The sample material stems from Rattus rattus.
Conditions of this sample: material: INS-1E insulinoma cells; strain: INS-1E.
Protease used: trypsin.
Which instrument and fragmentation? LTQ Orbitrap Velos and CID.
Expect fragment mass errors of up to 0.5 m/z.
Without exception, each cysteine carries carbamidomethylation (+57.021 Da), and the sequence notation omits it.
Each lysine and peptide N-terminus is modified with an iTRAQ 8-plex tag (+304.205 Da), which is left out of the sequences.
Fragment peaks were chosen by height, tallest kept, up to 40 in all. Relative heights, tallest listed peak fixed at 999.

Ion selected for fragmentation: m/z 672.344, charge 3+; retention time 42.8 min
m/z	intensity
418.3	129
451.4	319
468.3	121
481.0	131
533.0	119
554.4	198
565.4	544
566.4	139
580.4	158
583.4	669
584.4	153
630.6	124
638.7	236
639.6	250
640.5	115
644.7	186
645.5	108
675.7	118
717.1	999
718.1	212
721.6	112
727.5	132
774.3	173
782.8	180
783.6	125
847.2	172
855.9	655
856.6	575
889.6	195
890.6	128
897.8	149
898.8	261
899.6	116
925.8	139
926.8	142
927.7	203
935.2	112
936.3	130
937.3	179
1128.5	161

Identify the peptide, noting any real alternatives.
YDGFRESEFEK
ID confidence: 90%
Alternatives: nothing close

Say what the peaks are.
y1 at 451.4, b1 at 468.3, b2-18 at 565.4, b2-18 13C at 566.4, y2 at 580.4, b2 at 583.4, b2 13C at 584.4, y9^2+ at 717.1, y3 at 727.5, y4 at 856.6

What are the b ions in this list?
b1 and b2.

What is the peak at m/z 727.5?
The peak at m/z 727.5 is assigned to y3, which represents the last 3 residues (FEK), charge 1+.